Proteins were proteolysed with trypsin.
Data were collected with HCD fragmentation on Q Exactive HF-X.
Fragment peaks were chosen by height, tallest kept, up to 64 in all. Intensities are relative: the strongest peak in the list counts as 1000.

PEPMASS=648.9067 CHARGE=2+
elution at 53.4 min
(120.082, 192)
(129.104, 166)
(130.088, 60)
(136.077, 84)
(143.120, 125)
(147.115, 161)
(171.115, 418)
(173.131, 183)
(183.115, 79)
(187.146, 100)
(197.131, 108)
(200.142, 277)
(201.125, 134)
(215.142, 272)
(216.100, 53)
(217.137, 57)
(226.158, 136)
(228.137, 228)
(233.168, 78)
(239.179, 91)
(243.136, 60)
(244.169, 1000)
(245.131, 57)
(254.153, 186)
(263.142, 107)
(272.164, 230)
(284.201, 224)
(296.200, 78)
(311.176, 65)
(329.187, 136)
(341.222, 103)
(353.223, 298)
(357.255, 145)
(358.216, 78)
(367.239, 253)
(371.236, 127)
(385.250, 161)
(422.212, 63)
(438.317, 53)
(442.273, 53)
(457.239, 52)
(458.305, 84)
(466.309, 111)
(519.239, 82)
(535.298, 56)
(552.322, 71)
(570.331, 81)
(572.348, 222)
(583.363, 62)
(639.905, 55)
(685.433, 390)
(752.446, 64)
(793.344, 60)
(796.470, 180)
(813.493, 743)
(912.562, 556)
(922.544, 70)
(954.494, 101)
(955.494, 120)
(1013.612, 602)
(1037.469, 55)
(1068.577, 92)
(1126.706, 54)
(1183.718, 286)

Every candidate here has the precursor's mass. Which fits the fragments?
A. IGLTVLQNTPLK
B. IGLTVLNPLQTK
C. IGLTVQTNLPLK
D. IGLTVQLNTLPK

D fits best.

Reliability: confident
Identified fragments: 129.10 = y(1)-H2O, 130.09 = y(1)-NH3, 143.12 = a(2), 147.12 = y(1), 171.12 = b(2), 173.13 = internal TV-CO, 183.12 = internal TV-H2O, 187.15 = internal LT-CO, 197.13 = internal LT-H2O, 200.14 = internal VQ-CO, 201.13 = internal TV, 215.14 = internal LT, 216.10 = internal NT, 226.16 = y(2)-H2O, 228.14 = internal VQ, 244.17 = y(2), 254.15 = internal GLT-H2O, 272.16 = internal GLT, 284.20 = b(3), 311.18 = internal TVQ-H2O, 329.19 = internal TVQ, 341.22 = internal VQL, 357.26 = y(3), 367.24 = b(4)-H2O, 371.24 = internal GLTV, 385.25 = b(4), 442.27 = internal LTVQ, 458.31 = y(4), 466.31 = b(5)-H2O, 572.35 = y(5), 583.36 = y(11)-H2O^2, 639.91 = p-H2O^2, 685.43 = y(6), 796.47 = y(7)-NH3, 813.49 = y(7), 912.56 = y(8), 922.54 = b(9)-H2O, 1013.61 = y(9), 1126.71 = y(10), 1183.72 = y(11)